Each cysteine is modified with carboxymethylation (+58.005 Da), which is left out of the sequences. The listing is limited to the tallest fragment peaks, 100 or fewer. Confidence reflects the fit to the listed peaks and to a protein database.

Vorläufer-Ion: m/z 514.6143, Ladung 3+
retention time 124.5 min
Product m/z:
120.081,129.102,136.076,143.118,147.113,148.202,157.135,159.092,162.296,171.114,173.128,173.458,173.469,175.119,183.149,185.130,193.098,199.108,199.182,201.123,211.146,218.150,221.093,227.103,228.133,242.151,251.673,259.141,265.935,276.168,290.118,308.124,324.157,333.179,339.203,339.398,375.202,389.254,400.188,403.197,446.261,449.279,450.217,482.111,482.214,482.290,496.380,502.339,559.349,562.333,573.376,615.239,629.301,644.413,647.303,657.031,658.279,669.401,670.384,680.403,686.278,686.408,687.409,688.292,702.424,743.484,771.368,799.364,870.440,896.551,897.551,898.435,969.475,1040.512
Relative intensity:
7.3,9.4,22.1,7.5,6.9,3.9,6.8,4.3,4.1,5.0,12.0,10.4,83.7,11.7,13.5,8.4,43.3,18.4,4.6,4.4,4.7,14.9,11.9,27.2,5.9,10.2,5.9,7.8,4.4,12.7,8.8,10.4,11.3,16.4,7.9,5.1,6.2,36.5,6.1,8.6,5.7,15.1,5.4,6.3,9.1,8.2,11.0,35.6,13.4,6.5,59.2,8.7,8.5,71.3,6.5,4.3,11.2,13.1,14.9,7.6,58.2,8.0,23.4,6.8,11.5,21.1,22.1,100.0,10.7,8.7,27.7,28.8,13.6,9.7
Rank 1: [+27.9949]-EGDREAIVAALLTR, probability 0.50
Fragment assignments: y1+ 175.119; y2+ 276.168; y3+ 389.254; y4+ 502.339; y4++ 251.673; y5+ 573.376; y6+ 644.413; y7+ 743.484; b5+ 615.239; b5++ 308.124; b6+ 686.278; b7+ 799.364; b7++ 400.188; b8+ 898.435; b9+ 969.475; b10+ 1040.512; y2-NH3+ 259.141; a7+ 771.368; a8+ 870.440; int. VA-CO 143.118; int. AI-CO 157.135; int. VA 171.114; int. AI 185.130; int. VAA 242.151

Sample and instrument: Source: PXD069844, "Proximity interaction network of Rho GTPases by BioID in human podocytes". Derived from Homo sapiens. Digest: trypsin. The instrument used was Orbitrap Fusion.